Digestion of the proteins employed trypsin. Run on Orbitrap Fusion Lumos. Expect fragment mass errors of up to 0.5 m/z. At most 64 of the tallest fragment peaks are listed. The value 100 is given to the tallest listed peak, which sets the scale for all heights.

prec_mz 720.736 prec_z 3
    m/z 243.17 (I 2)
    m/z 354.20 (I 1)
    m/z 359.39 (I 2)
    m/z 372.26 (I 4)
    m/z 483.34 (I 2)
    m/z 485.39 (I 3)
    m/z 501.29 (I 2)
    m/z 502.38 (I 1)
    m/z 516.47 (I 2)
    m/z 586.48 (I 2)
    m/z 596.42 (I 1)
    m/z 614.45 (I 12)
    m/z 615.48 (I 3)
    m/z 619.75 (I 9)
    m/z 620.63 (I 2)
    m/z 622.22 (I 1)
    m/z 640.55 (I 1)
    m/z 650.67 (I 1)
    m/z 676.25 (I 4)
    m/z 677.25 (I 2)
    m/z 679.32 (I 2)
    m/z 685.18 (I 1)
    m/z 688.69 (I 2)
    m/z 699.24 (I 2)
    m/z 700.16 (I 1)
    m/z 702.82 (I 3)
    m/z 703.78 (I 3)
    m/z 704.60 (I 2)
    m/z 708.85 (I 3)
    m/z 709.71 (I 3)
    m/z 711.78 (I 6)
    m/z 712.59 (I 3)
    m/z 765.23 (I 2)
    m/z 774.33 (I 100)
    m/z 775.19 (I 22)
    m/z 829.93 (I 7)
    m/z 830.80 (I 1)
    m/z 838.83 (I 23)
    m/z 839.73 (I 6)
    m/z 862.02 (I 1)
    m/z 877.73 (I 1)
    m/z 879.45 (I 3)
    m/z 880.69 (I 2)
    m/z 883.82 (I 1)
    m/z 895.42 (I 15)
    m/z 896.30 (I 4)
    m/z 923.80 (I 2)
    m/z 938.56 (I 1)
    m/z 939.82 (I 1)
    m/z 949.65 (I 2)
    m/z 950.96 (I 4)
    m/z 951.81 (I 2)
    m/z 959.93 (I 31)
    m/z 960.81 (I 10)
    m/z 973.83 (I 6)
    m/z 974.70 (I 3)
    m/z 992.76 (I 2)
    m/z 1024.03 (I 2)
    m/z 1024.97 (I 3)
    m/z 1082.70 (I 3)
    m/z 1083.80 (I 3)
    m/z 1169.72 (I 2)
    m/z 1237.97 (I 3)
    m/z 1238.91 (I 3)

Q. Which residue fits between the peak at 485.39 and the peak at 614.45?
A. The gap amounts to 129.06; the matching residue is glutamate (E) at residue mass 129.04.

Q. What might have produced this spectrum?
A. IEELEPVIPTSAEIHTLLR
Reliability: confident, 99%

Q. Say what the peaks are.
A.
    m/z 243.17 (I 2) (b2)
    m/z 354.20 (I 1) (none)
    m/z 359.39 (I 2) (none)
    m/z 372.26 (I 4) (b3)
    m/z 483.34 (I 2) (none)
    m/z 485.39 (I 3) (b4)
    m/z 501.29 (I 2) (none)
    m/z 502.38 (I 1) (none)
    m/z 516.47 (I 2) (none)
    m/z 586.48 (I 2) (a5)
    m/z 596.42 (I 1) (none)
    m/z 614.45 (I 12) (b5)
    m/z 615.48 (I 3) (b5 13C)
    m/z 619.75 (I 9) (y11^2+)
    m/z 620.63 (I 2) (none)
    m/z 622.22 (I 1) (none)
    m/z 640.55 (I 1) (none)
    m/z 650.67 (I 1) (none)
    m/z 676.25 (I 4) (y12^2+)
    m/z 677.25 (I 2) (none)
    m/z 679.32 (I 2) (none)
    m/z 685.18 (I 1) (none)
    m/z 688.69 (I 2) (none)
    m/z 699.24 (I 2) (none)
    m/z 700.16 (I 1) (none)
    m/z 702.82 (I 3) (none)
    m/z 703.78 (I 3) (none)
    m/z 704.60 (I 2) (none)
    m/z 708.85 (I 3) (none)
    m/z 709.71 (I 3) (none)
    m/z 711.78 (I 6) (none)
    m/z 712.59 (I 3) (none)
    m/z 765.23 (I 2) (none)
    m/z 774.33 (I 100) (y14^2+)
    m/z 775.19 (I 22) (none)
    m/z 829.93 (I 7) (none)
    m/z 830.80 (I 1) (none)
    m/z 838.83 (I 23) (y15^2+)
    m/z 839.73 (I 6) (none)
    m/z 862.02 (I 1) (none)
    m/z 877.73 (I 1) (none)
    m/z 879.45 (I 3) (none)
    m/z 880.69 (I 2) (none)
    m/z 883.82 (I 1) (none)
    m/z 895.42 (I 15) (y16^2+)
    m/z 896.30 (I 4) (none)
    m/z 923.80 (I 2) (b8)
    m/z 938.56 (I 1) (none)
    m/z 939.82 (I 1) (none)
    m/z 949.65 (I 2) (none)
    m/z 950.96 (I 4) (none)
    m/z 951.81 (I 2) (none)
    m/z 959.93 (I 31) (y17^2+)
    m/z 960.81 (I 10) (none)
    m/z 973.83 (I 6) (none)
    m/z 974.70 (I 3) (none)
    m/z 992.76 (I 2) (none)
    m/z 1024.03 (I 2) (none)
    m/z 1024.97 (I 3) (none)
    m/z 1082.70 (I 3) (none)
    m/z 1083.80 (I 3) (none)
    m/z 1169.72 (I 2) (none)
    m/z 1237.97 (I 3) (y11)
    m/z 1238.91 (I 3) (y11 13C)

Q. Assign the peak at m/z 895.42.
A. The ion observed at m/z 895.42 is y16^2+. It represents the last 16 residues (LEPVIPTSAEIHTLLR), charge 2+.

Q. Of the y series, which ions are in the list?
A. y11, y12, y14, y15, y16 and y17.